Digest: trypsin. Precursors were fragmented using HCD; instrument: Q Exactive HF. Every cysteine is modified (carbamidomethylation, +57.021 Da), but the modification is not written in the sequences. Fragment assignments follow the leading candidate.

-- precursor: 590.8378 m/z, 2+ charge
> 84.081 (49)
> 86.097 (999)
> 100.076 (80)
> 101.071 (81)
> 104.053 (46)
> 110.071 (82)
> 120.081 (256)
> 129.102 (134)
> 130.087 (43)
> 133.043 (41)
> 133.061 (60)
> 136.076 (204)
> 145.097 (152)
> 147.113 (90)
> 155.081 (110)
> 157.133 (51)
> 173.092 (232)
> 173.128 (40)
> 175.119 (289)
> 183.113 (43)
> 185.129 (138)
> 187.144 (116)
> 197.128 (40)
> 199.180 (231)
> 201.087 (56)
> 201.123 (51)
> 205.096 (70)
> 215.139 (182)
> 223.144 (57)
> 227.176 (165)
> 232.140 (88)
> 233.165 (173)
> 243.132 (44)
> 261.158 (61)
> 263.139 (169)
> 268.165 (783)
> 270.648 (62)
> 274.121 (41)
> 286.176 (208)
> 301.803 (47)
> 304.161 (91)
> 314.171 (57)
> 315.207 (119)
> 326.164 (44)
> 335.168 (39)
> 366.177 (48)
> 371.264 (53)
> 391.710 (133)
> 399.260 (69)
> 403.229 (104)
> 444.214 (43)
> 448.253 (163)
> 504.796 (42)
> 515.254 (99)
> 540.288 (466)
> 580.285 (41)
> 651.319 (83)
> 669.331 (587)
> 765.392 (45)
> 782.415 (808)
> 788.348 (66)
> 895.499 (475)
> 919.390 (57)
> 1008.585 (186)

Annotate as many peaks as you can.
mz,ion
175.119,y1+ +R
304.161,y2+ +E
403.229,y3+ +V
540.288,y4+ +H
669.331,y5+ +E
335.168,y5++
782.415,y6+ +L
391.710,y6++
895.499,y7+ +L
448.253,y7++
1008.585,y8+ +L
504.796,y8++
173.092,b2+ +AT
286.176,b3+ +L
399.260,b4+ +L
651.319,y5-H2O+
326.164,y5-H2O++
765.392,y6-NH3+
155.081,b2-H2O+
268.165,b3-H2O+
145.097,a2+
371.264,a4+
187.144,int TL-CO
197.128,int TL-H2O
199.180,int LL-CO
215.139,int TL
227.176,int LL
243.132,int LE
366.177,int EHV
86.097,imm. L/I
110.071,imm. H

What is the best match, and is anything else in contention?
ATLLLEHVER 99%

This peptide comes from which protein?
Long-chain-fatty-acid--CoA ligase 6 (Acsl6, Q91WC3, Mus musculus), residues 206 to 215.

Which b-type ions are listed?
b2, b3 and b4.

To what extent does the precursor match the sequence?
Against the calculated m/z of 590.8379, the error is -0.1 ppm.